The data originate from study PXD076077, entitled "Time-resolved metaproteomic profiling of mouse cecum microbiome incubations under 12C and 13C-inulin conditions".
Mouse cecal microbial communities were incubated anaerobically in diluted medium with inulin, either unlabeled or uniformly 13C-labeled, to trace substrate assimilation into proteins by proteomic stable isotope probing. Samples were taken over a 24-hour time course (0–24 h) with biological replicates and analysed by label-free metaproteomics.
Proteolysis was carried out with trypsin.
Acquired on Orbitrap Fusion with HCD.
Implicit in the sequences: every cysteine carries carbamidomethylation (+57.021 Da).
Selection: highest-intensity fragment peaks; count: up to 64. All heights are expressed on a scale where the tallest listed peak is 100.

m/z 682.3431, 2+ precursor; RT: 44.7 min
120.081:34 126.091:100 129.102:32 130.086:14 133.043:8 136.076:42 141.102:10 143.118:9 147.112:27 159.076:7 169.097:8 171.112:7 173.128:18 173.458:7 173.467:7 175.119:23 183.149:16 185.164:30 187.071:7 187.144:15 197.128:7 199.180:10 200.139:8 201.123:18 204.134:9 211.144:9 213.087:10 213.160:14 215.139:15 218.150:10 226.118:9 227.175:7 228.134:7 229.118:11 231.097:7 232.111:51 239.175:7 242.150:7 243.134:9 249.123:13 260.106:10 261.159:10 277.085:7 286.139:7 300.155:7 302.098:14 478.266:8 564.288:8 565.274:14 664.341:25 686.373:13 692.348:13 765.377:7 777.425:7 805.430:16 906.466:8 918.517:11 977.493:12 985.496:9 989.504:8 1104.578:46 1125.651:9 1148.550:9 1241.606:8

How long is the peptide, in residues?
The peptide has 11 residues.

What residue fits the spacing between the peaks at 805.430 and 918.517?
Gap 113.087: leucine or isoleucine (L/I), residue mass 113.084.

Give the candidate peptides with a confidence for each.
CVGELLQNQFR, firm, 99%

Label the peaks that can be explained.
Imm-F: 120.081
a1: 133.043
y1: 175.119
a2: 232.111
b2: 260.106
internal-VGE: 286.139
internal-GEL: 300.155
y4: 564.288
y5: 692.348
y6: 805.430
y7: 918.517
y9: 1104.578

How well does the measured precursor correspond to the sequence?
Using the theoretical m/z of 682.3430, one obtains an error of +0.2 ppm.